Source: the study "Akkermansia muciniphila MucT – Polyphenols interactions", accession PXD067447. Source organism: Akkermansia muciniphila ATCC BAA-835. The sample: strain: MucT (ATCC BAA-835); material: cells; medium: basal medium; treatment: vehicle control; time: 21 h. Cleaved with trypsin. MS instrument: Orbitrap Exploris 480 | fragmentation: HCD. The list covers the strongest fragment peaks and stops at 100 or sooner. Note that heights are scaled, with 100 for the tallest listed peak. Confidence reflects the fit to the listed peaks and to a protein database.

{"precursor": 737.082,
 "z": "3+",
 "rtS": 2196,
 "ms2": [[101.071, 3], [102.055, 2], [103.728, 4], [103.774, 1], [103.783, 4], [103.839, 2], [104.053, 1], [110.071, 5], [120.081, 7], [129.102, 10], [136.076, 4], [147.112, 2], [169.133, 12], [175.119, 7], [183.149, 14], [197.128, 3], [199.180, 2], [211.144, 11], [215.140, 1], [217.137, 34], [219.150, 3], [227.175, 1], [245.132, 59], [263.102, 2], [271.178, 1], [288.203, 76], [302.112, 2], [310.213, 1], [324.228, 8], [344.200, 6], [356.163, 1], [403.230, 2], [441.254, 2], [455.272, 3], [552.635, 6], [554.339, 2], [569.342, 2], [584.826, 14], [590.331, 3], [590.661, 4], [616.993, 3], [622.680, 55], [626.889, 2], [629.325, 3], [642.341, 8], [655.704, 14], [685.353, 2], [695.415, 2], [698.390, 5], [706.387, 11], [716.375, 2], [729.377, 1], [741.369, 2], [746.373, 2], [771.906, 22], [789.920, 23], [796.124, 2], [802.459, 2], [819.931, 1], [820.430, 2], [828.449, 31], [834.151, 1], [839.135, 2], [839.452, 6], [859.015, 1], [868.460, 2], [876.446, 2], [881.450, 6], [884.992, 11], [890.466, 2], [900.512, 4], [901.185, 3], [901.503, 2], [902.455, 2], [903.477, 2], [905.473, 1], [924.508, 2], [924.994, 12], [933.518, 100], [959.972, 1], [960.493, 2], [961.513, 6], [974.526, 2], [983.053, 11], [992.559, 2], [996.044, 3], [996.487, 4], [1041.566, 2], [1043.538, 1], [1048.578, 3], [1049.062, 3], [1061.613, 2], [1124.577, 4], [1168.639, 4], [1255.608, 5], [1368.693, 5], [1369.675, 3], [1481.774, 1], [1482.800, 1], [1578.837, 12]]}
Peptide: LMVPILMKDGLNVRPEDLR
Certainty: confident
Also possible: none close
Modified residues: none | Elemental formula: C97H169N27O27S2 | Source protein: Uncharacterized protein (Amuc_1787, B2UMP9) | Location: 259-277 | Organism: Akkermansia muciniphila | Precursor neutral mass: 2208.224 Da | Order taken from the database: G10-R14, P15-E16
Peak assignments: 175.119 y1; 288.203 y2; 403.230 y3; 629.325 y5; 1168.639 y10; 584.826 y10(2+); 642.341 y11(2+); 706.387 y12(2+); 771.906 y13(2+); 828.449 y14(2+); 884.992 y15(2+); 933.518 y16(2+); 622.680 y16(3+); 983.053 y17(2+); 655.704 y17(3+); 1048.578 y18(2+); 245.132 b2; 344.200 b3; 441.254 b4; 554.339 b5; 961.513 b17(2+); 271.178 y2-NH3; 819.931 y14-NH3(2+); 924.508 y16-H2O(2+); 455.272 b8-NH3(2+); 217.137 a2; 169.133 int(VP-CO); 183.149 int(PI-CO); 197.128 int(VP); 199.180 int(IL-CO); 211.144 int(PI); 227.175 int(IL); 310.213 int(VPI); 324.228 int(PIL); 698.390 int(PILMKD); 102.055 immonium E; 104.053 immonium M; 820.430 y14-NH3(2+) isotope